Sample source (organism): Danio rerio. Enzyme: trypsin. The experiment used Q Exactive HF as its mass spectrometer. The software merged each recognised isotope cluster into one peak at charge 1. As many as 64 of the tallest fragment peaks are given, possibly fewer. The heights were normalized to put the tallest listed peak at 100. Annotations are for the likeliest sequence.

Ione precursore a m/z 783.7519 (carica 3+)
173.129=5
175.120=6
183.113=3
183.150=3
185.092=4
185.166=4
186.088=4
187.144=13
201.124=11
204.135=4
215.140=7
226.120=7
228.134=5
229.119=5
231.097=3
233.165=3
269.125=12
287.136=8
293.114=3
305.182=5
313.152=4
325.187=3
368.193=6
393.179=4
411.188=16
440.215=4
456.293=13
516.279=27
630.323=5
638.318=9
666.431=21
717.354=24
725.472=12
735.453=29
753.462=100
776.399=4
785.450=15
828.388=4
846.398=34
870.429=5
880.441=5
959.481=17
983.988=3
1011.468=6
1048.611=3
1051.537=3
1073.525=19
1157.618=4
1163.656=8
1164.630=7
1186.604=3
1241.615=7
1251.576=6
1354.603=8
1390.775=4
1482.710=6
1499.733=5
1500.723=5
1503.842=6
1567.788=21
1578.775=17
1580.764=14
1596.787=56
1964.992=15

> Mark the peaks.
internal-VT-CO 173.129 | internal-VT-H2O 183.113 | internal-SP 185.092 | internal-VT 201.124 | y2 204.135 | internal-LN 228.134 | internal-DL 229.119 | y3 305.182 | internal-PNT 313.152 | internal-PPTD 411.188 | b4 456.293 | y5 516.279 | y6 630.323 | internal-PPTDLN 638.318 | b6 666.431 | y7 717.354 | a7 725.472 | b7-H2O 735.453 | b7 753.462 | y8-H2O 828.388 | y8 846.398 | y9 959.481 | b10 1048.611 | y10 1073.525 | y11 1186.604 | b13 1390.775 | y14-NH3 1482.710 | y14 1499.733 | y14 iso1 1500.723 | b14 1503.842 | y15-H2O 1578.775 | y15 1596.787

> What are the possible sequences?
#1 RVVTPLSPPTDLNLESNPNTGK (high, 99%)

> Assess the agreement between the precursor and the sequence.
The theoretical m/z is 783.7518, which gives an error of +0.1 ppm.

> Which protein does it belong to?
Fibronectin (fn1a, B0S602), residues 1168 to 1189.

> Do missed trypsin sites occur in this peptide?
The missed-cleavage count is 1, with no cut after R1.